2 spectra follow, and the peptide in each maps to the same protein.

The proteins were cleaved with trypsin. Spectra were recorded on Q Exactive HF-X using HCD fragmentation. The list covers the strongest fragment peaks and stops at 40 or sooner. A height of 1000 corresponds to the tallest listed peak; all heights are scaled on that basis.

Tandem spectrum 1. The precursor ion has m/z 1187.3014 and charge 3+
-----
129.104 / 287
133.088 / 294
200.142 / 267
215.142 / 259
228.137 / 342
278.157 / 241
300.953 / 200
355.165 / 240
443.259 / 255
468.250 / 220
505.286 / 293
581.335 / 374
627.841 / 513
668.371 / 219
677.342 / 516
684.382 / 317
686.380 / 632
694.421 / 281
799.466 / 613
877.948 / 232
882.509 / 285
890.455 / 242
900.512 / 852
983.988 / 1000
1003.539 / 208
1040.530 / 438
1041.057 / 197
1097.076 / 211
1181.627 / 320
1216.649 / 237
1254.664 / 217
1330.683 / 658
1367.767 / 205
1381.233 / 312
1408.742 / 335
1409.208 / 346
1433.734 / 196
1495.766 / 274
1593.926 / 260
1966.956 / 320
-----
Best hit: LTIDKDITPGEAIIIPDNTWHNVINVGDQVMK
Est. probability: 99%
Interpreted peaks: y17^2+ = 983.988, b8 = 900.512, y24^2+ = 1330.683, b6 = 686.380, b7 = 799.466, y6 = 677.342, b12^2+ = 627.841, y18^2+ = 1040.530, int. PGEAII = 581.335, int. IN = 228.137, y17 = 1966.956, prec-17^3+ = 1181.627, b13^2+ = 684.382, y25^2+ = 1381.233, y4 = 505.286, y1-18 = 129.104, b8-18 = 882.509, int. IN-28 = 200.142, b15 = 1593.926, b2 = 215.142, b4 = 443.259, y8 = 890.455, y2 = 278.157, int. PGEA = 355.165, y11 = 1216.649, y15^2+ = 877.948, int. PGEAI = 468.250, b6-18 = 668.371, b12 = 1254.664, y19^2+ = 1097.076, y9 = 1003.539, b13 = 1367.767

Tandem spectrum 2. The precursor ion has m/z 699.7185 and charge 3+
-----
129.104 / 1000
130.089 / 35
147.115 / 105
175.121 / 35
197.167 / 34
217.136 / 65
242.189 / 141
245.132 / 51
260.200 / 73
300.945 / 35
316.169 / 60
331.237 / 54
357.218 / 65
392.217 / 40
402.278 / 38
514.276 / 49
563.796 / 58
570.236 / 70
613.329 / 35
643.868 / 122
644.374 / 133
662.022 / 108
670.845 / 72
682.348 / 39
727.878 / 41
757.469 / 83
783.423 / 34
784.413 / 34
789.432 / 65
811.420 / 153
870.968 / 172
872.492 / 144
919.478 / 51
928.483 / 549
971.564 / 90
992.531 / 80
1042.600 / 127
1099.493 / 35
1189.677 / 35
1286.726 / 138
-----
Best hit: LKDYGPHPFAVDLNQAAIK
Est. probability: 99%
Interpreted peaks: y1-18 = 129.104, y17^2+ = 928.483, y16^2+ = 870.968, b7 = 811.420, y8 = 872.492, b2 = 242.189, y12 = 1286.726, y12^2+ 13C = 644.374, y10 = 1042.600, y12^2+ = 643.868, y18^3+ = 662.022, y1 = 147.115, y9 = 971.564, y7 = 757.469, y18^2+ = 992.531, y2 = 260.200, b12^2+ = 670.845, int. PF-28 = 217.136, b3 = 357.218, y15^2+ = 789.432, int. PFA = 316.169, b10^2+ = 563.796, y3 = 331.237, int. PF = 245.132, b17^2+ = 919.478, y4 = 402.278, y11 = 1189.677, y1-17 = 130.089, b11^2+ = 613.329, a7 = 783.423, b14^2+ = 784.413

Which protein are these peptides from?
Cupin type-2 domain-containing protein (C122C_0152, A0ABP2B971, Leuconostoc gasicomitatum).

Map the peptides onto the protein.
LKDYGPHPFAVDLNQAAIK (8-26), LTIDKDITPGEAIIIPDNTWHNVINVGDQVMK (84-115).

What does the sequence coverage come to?
51 of 149 amino acid residues (34%).